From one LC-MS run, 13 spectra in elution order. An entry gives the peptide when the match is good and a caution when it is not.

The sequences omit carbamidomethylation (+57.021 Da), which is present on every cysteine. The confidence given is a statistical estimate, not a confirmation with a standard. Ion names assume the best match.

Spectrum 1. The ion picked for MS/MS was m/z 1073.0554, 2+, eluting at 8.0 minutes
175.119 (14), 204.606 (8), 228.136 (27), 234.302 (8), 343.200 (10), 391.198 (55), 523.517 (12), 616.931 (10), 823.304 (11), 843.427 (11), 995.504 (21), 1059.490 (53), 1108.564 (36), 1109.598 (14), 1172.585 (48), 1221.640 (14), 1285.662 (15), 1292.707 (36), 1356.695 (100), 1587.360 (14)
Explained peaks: 175.119 (y1) | 1059.490 (y9) | 1172.585 (y10) | 1285.662 (y11) | 1356.695 (y12) | 228.136 (b2) | 391.198 (b3) | 843.427 (b8-NH3)
Matches:
  LNYVEAVALISAHIM[+15.9949]EEAR - good, 90%
Precursor error: +1.2 ppm
Measured neutral mass: 2144.096 Da

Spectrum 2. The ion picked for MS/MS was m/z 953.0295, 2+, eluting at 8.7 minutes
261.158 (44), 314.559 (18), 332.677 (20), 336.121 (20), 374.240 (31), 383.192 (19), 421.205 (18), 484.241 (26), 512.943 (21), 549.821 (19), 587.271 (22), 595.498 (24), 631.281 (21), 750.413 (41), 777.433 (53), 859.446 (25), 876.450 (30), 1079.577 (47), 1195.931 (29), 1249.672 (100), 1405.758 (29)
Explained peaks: -
Matches: no confident match
Measured neutral mass: 1904.044 Da

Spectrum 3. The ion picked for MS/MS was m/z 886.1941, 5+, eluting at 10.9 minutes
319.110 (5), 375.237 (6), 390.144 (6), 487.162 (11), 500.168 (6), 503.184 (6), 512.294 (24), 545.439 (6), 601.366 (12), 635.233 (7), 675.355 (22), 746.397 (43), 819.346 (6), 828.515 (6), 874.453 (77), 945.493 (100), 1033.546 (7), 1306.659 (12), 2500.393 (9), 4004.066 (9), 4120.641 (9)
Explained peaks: 375.237 (y3) | 512.294 (y4) | 675.355 (y5) | 746.397 (y6) | 874.453 (y7) | 945.493 (y8) | 319.110 (b3) | 390.144 (b4) | 635.233 (b6) | 487.162 (b5-NH3)
Matches:
  M[+15.9949]GNANMIDSMIHDGLWDAFNDYHM[+15.9949]GITADNVAQAYHISR - speculative, 30%
  M[+15.9949]GNANMIDSM[+15.9949]IHDGLWDAFNDYHMGITADNVAQAYHISR - speculative, 25%
Measured neutral mass: 4425.934 Da

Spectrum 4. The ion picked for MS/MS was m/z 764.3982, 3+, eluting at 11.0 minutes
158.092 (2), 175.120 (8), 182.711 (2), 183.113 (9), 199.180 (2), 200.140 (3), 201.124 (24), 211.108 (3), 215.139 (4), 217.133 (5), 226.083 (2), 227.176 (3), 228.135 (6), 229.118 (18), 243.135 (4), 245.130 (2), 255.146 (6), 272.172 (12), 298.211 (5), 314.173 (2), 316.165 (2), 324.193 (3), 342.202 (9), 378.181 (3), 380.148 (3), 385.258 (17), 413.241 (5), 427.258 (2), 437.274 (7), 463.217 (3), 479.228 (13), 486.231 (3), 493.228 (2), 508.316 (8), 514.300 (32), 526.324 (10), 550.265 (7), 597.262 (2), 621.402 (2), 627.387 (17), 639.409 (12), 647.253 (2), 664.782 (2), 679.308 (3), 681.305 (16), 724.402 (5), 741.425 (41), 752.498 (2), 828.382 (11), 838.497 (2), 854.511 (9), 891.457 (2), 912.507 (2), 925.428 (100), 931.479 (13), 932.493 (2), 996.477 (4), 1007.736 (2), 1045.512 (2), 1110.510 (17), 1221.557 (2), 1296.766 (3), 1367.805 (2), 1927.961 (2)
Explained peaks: 378.181 (y3) | 479.228 (y4) | 550.265 (y5) | 681.305 (y6) | 828.382 (y7) | 925.428 (y8) | 463.217 (y8^2) | 1110.510 (y10) | 229.118 (b2) | 342.202 (b3) | 526.324 (b5) | 639.409 (b6) | 752.498 (b7) | 200.140 (y2-H2O) | 211.108 (b2-H2O) | 324.193 (b3-H2O) | 437.274 (b4-H2O) | 508.316 (b5-H2O) | 621.402 (b6-H2O) | 201.124 (a2) | 199.180 (int. IL-CO) | 215.139 (int. LE-CO) | 217.133 (int. PF-CO) | 227.176 (int. IL) | 243.135 (int. LE) | 245.130 (int. PF) | 298.211 (int. ILA) | 314.173 (int. LEA) | 316.165 (int. APF) | 427.258 (int. ALLE)
Matches:
  EVILALLEATQNAPFMATCAK - firm, 99%
Precursor error: +1.2 ppm
Measured neutral mass: 2290.173 Da
Likely also present: LDYTSSTSNNYAYAHAVETLLNLEIPR (4+), giving 175.120 (y1) | 272.172 (y2) | 385.258 (y3) | 493.228 (b4) | 514.300 (y4) | 627.387 (y5) | 741.425 (y6) | 854.511 (y7)

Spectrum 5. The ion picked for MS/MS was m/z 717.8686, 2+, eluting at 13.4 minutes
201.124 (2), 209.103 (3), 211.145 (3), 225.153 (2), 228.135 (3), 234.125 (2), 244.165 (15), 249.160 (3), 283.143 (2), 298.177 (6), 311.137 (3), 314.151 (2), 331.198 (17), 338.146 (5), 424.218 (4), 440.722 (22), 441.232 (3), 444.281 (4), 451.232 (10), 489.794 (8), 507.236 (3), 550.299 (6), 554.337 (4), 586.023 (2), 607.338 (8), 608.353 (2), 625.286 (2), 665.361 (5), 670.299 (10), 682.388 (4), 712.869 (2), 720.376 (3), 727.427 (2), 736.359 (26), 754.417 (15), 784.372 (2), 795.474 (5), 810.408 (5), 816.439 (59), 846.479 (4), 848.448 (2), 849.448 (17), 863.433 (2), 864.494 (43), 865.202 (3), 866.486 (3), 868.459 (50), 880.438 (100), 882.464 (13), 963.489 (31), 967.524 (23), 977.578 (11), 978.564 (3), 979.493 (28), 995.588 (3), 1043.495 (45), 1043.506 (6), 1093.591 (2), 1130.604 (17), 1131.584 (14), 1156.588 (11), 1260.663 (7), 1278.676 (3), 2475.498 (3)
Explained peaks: -
Matches: unassigned
Measured neutral mass: 1433.723 Da
Some peaks fit a peptide that may have been co-isolated: QNVVLGALSIIYPLYM[+15.9949]GGAR (3+), giving 507.236 (y5) | 670.299 (y6) | 682.388 (b7) | 795.474 (b8) | 880.438 (y8) | 995.588 (b10) | 1043.495 (y9) | 1156.588 (y10)

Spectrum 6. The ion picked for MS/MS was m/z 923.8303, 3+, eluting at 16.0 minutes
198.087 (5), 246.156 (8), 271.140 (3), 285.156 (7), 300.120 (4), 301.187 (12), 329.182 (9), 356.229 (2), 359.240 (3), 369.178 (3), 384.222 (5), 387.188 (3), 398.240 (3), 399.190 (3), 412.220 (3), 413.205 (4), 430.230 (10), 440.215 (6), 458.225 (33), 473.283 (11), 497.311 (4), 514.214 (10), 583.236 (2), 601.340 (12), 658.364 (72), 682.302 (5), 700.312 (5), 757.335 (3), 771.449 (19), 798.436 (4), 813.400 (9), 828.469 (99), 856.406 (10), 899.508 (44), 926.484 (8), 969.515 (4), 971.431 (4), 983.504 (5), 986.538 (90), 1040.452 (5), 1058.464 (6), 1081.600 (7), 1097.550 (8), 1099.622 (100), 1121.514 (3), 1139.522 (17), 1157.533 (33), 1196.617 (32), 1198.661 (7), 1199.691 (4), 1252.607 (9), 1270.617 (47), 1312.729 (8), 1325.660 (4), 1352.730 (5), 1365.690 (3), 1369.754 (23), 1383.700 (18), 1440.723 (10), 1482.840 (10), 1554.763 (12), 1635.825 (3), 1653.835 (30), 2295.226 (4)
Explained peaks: -
Matches: not identified
Measured neutral mass: 2768.469 Da

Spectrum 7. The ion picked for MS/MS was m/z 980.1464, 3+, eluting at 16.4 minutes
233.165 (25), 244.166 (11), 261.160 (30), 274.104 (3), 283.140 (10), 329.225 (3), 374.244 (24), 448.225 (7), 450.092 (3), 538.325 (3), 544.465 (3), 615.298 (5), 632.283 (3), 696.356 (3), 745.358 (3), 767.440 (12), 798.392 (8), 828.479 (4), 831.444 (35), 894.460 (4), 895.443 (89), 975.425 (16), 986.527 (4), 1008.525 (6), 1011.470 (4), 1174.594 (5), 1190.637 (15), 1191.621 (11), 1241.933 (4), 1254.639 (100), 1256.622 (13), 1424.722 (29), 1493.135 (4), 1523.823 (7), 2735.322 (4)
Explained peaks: 798.392 (y6) | 895.443 (y7) | 448.225 (y7^2) | 1008.525 (y8) | 615.298 (b6) | 1424.722 (b13) | 831.444 (y7-CH4SO) | 696.356 (b7-H2O) | 283.140 (int. PAN) | 632.283 (int. PANWY)
Matches:
  GVETDLVEIPANWYLDDLPPM[+15.9949]M[+15.9949]FIK - tentative, 60%
Measured neutral mass: 2937.417 Da

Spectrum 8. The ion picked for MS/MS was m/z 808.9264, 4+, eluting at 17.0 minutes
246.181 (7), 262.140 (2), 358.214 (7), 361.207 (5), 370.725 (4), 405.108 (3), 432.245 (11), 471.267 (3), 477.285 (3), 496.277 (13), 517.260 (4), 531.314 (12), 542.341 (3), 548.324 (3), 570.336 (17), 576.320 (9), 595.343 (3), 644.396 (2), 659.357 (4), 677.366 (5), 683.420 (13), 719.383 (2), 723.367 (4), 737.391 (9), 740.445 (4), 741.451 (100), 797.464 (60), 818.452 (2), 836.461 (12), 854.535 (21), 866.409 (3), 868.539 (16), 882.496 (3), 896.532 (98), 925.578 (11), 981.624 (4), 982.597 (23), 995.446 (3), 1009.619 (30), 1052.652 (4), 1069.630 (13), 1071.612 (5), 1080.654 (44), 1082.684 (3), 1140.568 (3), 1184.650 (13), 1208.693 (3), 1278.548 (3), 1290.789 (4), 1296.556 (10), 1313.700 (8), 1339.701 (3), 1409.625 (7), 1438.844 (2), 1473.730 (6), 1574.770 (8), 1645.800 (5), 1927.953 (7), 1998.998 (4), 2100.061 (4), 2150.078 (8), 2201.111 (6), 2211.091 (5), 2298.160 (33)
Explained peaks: 262.140 (y2) | 1071.612 (y10) | 1339.701 (y12) | 1927.953 (y17) | 1998.998 (y18) | 2100.061 (y19) | 2201.111 (y20) | 2298.160 (y21) | 737.391 (b6) | 836.461 (b7) | 1140.568 (y21-H2O^2) | 719.383 (b6-H2O) | 818.452 (b7-H2O)
Matches:
  LLM[+15.9949]SYLVVPTTANFNNVMHGGELLNLLDK - good, 90%
Precursor error: +2.9 ppm
Measured neutral mass: 3231.676 Da
Likely also present: RSGGIVIGGVIAPIFFATCEDSGALPIVADVK (4+), giving 246.181 (y2) | 361.207 (y3) | 432.245 (y4) | 471.267 (b5) | 531.314 (y5) | 570.336 (b6) | 644.396 (y6) | 683.420 (b7) | 740.445 (b8) | 741.451 (y7) | 797.464 (b9) | 854.535 (y8) | 896.532 (b10) | 925.578 (y9) | 982.597 (y10) | 1009.619 (b11) | 1069.630 (y11) | 1080.654 (b12) | 1184.650 (y12) | 1290.789 (b14) | 1313.700 (y13) | 1473.730 (y14) | 1574.770 (y15) | 2150.078 (y20)

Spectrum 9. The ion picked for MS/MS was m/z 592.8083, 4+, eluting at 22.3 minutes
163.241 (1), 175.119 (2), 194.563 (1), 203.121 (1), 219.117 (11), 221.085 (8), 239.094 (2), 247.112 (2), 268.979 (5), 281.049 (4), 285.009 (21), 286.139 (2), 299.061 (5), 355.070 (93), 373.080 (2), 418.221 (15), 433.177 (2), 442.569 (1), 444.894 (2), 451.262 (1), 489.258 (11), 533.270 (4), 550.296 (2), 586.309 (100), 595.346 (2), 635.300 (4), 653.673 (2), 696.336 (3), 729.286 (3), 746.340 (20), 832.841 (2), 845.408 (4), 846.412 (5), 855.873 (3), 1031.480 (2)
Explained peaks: -
Matches: unknown
Measured neutral mass: 2367.204 Da

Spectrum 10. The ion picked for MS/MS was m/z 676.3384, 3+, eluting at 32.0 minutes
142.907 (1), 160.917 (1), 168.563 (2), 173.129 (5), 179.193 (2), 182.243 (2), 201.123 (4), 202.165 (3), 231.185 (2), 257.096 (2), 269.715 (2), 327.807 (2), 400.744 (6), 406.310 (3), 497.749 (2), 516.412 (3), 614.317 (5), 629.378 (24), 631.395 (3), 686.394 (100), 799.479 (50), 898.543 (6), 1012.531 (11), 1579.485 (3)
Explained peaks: -
Matches: no peptide assigned
Measured neutral mass: 2025.993 Da
Some peaks fit a peptide that may have been co-isolated: SLVENAIEVGIVIGGGNIIR (3+), giving 201.123 (b2) | 614.317 (b6) | 686.394 (y7) | 799.479 (y8) | 898.543 (y9) | 1012.531 (b10)

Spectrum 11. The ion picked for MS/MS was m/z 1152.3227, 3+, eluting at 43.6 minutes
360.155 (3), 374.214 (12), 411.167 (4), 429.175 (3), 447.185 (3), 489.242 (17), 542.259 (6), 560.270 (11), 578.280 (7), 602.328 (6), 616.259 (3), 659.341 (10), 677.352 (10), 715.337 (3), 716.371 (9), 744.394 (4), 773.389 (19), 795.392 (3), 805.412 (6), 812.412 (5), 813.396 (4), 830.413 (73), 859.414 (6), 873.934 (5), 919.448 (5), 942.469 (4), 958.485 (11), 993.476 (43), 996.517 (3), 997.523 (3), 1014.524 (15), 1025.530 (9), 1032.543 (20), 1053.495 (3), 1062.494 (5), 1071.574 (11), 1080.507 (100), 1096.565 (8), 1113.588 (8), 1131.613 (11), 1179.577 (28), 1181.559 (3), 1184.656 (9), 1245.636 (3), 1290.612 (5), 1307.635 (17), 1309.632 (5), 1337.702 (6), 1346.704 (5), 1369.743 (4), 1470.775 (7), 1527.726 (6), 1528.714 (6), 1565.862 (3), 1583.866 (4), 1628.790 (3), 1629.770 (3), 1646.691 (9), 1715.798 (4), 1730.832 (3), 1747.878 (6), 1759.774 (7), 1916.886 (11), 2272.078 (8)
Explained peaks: -
Matches: not identified
Measured neutral mass: 3453.946 Da
Some peaks fit a peptide that may have been co-isolated: EGMSQSNNPSKEELDLIITNALIVDYTGIYK (3+), giving 744.394 (y6) | 859.414 (y7) | 958.485 (y8) | 1071.574 (y9) | 1184.656 (y10) | 1369.743 (y12) | 1470.775 (y13) | 1583.866 (y14) | 1646.691 (b15) | 1759.774 (b16) | 2272.078 (b21)

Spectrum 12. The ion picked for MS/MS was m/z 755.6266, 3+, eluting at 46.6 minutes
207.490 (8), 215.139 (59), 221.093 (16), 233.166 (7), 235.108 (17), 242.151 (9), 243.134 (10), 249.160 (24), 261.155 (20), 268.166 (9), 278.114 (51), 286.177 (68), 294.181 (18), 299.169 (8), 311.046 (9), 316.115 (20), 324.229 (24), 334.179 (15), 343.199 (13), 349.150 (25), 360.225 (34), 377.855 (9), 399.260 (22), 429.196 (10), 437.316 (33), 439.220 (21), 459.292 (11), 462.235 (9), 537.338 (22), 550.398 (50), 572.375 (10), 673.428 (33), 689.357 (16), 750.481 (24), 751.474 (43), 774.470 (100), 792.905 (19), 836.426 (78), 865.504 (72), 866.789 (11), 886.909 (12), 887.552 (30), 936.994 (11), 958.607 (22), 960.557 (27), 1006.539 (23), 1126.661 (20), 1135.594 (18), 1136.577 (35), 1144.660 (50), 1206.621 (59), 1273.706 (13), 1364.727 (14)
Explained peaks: -
Matches: unknown
Measured neutral mass: 2263.858 Da

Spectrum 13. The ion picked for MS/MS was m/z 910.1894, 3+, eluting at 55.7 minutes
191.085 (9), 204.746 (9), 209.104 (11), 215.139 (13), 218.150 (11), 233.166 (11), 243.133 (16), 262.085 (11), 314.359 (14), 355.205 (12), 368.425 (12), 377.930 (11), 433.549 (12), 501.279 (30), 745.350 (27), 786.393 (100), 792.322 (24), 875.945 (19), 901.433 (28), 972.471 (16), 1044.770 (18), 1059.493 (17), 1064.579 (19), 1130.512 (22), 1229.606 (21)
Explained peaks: -
Matches: unknown
Measured neutral mass: 2727.546 Da

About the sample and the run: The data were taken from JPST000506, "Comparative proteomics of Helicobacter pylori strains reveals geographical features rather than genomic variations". Sample details: organism: Helicobacter pylori. Protease for the digest: trypsin.